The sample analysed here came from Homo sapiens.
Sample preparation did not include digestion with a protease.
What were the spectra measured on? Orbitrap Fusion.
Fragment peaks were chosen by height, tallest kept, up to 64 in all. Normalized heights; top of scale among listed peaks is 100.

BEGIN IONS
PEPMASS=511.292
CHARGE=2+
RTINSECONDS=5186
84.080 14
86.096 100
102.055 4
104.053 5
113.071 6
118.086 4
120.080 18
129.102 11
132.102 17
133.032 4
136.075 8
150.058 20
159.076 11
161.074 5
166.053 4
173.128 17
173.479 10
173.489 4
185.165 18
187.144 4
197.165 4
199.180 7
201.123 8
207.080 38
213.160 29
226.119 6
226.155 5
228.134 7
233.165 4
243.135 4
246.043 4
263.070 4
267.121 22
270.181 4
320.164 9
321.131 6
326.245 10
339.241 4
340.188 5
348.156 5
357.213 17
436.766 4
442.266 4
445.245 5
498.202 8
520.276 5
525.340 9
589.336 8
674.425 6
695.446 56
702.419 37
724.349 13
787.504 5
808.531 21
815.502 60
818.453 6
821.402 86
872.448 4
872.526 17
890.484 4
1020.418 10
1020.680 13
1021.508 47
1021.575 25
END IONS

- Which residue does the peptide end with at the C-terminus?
  Methionine [M].

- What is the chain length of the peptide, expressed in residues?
  Residues: 9.

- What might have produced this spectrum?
  KLAEFIIGM
Assignment confidence: 99%

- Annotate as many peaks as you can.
  150.058 is y1; 207.080 is y2; 320.164 is y3; 442.266 is b4; 589.336 is b5; 702.419 is b6; 815.502 is b7; 872.526 is b8; 436.766 is b8++; 674.425 is a6; 787.504 is a7; 1021.575 is p; 348.156 is int(AEF); 84.080 is immonium K-NH3; 86.096 is immonium L/I; 102.055 is immonium E; 104.053 is immonium M; 120.080 is immonium F

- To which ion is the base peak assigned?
  The peak at m/z 86.096 is the ion immonium L/I, which here means the immonium ion of leucine or isoleucine.